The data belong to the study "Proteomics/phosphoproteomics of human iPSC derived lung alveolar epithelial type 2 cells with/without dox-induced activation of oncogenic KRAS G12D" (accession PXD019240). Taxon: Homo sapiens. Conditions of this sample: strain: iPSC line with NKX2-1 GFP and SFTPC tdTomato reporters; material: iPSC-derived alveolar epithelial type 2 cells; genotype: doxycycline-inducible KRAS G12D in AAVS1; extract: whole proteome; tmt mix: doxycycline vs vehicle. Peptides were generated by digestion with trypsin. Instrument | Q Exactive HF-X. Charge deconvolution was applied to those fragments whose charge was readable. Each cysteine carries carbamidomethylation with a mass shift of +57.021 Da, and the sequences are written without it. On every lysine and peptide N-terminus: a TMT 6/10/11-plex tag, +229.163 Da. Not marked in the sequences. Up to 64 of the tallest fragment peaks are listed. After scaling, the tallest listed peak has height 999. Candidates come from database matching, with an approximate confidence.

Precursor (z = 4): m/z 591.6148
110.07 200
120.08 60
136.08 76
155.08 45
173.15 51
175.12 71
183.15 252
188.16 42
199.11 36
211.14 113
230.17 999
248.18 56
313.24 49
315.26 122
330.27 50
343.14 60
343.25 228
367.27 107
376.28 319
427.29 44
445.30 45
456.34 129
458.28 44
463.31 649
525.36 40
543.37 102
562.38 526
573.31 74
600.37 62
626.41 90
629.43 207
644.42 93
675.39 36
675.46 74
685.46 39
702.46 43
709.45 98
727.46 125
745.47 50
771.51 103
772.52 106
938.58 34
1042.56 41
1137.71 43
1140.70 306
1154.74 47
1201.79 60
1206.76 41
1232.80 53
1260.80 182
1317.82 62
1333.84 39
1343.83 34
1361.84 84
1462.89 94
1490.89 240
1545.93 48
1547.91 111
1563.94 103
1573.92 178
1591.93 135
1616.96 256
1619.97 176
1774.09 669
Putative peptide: IISTTASKTETPIVSK 99%
Modified residues: only the fixed ones | From protein: Vesicle-associated membrane protein-associated protein B/C (VAPB, O95292) | Organism: Homo sapiens | Residues whose order the peaks leave open: A6-K8
Explained peaks:
y1: 376.28
y2: 463.31
y3: 562.38
y4: 675.46
y5: 772.52
b1: 343.25
b2: 456.34
b3: 543.37
b4: 644.42
b5: 745.47
b8: 1260.80
b9: 1361.84
b10: 1490.89
b11: 1591.93
y2-H2O: 445.30
b3-H2O: 525.36
b4-H2O: 626.41
b5-H2O: 727.46
b9-H2O: 1343.83
b11-H2O: 1573.92
a1: 315.26
a8: 1232.80
a10: 1462.89
a11: 1563.94
PI-CO internal: 183.15
TP internal: 199.11
PI internal: 211.14
SKTE internal: 675.39
whole tag: 230.17